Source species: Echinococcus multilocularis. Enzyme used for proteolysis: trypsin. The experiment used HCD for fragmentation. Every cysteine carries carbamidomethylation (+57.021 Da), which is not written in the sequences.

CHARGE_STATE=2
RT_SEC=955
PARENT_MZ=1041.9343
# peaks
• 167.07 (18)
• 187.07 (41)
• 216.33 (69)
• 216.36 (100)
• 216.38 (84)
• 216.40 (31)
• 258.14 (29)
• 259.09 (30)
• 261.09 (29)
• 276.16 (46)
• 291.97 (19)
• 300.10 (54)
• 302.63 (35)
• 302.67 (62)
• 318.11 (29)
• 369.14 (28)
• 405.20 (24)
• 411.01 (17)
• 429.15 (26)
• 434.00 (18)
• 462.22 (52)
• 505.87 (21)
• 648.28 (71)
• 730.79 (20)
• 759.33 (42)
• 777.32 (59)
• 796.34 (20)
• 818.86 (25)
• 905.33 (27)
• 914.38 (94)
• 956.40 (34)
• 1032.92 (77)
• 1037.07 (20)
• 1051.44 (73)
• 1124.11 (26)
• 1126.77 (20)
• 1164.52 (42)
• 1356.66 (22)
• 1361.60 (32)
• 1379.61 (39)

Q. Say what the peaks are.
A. 276.16 = y2, 405.20 = y3, 462.22 = y4, 648.28 = y6, 777.32 = y7, 914.38 = y8, 1051.44 = y9, 1164.52 = y10, 1379.61 = y12, 818.86 = y14²⁺, 187.07 = b2, 318.11 = b3, 258.14 = y2-H2O, 1361.60 = y12-H2O, 300.10 = b3-H2O, 429.15 = b4-H2O, 1032.92 = parent-H2O²⁺, 259.09 = internal-EE

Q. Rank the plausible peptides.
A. EGMEEQSQLHHEGEGEEK - almost certain, 99%